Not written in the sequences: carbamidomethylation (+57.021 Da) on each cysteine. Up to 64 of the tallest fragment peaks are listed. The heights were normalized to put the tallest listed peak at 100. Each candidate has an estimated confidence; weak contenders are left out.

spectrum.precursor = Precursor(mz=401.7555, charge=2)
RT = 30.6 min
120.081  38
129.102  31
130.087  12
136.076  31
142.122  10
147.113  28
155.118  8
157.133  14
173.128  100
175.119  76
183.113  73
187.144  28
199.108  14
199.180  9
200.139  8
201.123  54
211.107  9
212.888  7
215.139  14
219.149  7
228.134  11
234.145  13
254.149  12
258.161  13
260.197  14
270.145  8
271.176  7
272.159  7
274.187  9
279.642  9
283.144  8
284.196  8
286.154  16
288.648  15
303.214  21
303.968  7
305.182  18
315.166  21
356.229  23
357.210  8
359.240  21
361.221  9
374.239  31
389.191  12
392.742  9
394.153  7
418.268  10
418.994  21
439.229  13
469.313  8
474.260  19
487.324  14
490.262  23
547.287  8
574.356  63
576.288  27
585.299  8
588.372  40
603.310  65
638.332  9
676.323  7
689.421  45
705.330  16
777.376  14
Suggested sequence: ITGLLASK [secure, 99%]
Modifications: none; Calculated monoisotopic mass: 801.4960 Da; Explained intensity: 24%; Bond coverage: 7 of 7; Taxon: Homo sapiens
Ions assigned: 129.102 -> y1-H2O, 130.087 -> y1-NH3, 147.113 -> y1, 187.144 -> a2, 201.123 -> y4-NH3++, 215.139 -> b2, 234.145 -> y2, 254.149 -> b3-H2O, 272.159 -> b3, 284.196 -> internal GLL, 305.182 -> y3, 418.268 -> y4, 588.372 -> y6, 689.421 -> y7

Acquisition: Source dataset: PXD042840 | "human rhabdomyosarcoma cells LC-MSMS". The material is from Homo sapiens. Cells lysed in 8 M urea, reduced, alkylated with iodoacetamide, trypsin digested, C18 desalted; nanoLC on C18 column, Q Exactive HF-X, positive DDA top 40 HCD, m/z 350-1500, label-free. The sample: run type: blank. The peptides result from digestion with trypsin. Fragmentation method: HCD.